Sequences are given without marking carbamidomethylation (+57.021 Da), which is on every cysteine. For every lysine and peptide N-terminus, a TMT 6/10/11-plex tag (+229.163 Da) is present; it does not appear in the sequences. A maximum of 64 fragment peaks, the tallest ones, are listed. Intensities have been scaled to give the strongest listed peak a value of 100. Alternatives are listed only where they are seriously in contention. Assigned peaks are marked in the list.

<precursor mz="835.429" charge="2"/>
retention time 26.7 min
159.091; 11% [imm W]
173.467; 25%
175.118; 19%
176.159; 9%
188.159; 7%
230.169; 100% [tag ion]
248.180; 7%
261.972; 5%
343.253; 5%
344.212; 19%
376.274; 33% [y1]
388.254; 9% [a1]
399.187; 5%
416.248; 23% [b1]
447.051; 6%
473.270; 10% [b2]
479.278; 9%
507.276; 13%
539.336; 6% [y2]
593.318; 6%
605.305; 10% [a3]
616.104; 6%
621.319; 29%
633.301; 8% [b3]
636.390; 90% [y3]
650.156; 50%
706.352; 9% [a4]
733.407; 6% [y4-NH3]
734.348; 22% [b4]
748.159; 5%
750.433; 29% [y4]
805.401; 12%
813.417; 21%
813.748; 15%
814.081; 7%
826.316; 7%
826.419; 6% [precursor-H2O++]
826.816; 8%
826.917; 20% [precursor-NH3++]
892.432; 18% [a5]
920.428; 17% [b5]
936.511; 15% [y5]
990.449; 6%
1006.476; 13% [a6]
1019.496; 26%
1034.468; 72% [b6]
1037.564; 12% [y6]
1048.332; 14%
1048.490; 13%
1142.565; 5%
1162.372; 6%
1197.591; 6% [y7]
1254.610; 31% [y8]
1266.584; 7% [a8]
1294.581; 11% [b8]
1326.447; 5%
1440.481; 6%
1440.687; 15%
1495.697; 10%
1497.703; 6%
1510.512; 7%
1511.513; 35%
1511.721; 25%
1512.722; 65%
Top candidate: WGCTWNPYK
Certainty: high, 99%
PTMs: only the fixed ones; Molecular formula: C73[13C]8H114N16[15N]2O18S; Calculated monoisotopic mass: 1668.8488 Da; Species: Chaetomium thermophilum

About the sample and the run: Species sampled: Thermochaetoides thermophila. enzyme=trypsin. Tandem mass spectra were obtained on Q Exactive Plus by means of HCD fragmentation.